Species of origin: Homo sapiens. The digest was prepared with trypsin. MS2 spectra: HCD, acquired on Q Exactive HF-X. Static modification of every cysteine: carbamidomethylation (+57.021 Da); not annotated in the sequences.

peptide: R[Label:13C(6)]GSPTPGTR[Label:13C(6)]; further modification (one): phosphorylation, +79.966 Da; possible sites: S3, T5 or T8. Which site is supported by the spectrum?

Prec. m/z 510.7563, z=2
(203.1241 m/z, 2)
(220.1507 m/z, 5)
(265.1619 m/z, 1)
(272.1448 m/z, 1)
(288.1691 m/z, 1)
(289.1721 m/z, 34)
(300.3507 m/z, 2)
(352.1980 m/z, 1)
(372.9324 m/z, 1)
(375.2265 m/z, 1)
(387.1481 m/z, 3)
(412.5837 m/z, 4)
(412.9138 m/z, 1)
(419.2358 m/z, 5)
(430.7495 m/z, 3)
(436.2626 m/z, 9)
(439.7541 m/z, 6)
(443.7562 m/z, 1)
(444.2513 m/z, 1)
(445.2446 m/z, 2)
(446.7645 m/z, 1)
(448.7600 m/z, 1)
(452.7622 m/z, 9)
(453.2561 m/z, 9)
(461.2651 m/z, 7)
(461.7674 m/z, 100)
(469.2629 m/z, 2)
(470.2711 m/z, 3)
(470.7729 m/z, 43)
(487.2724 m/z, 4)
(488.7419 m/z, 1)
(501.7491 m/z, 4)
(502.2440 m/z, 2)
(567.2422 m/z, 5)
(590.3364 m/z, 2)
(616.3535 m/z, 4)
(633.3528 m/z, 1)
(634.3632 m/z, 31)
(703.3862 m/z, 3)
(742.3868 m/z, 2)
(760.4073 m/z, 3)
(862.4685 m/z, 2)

The fragment evidence, b3 at 387.1481 and y6 at 634.3632, agrees with S3 but not with T5. Compatible with b3 at 387.1481, y4 at 436.2626 and y6 at 634.3632: S3. Not compatible: T8. The answer is S3, corresponding to R[Label:13C(6)]GS[Phospho]PTPGTR[Label:13C(6)].

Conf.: confident, 99%
Labelled peaks: b2-NH3 at 203.1241 | b2 at 220.1507 | y2-NH3 at 265.1619 | b3-H3PO4 at 289.1721 | y7-H3PO4++ at 352.1980 | b3 at 387.1481 | y4-NH3 at 419.2358 | y4 at 436.2626 | p-H3PO4++ at 461.7674 | b5-H3PO4 at 487.2724 | p-H2O++ at 501.7491 | p-NH3++ at 502.2440 | b5-H2O at 567.2422 | y6-H2O at 616.3535 | y6 at 634.3632 | y7-H3PO4 at 703.3862 | b8-H3PO4 at 742.3868 | y8-H3PO4 at 760.4073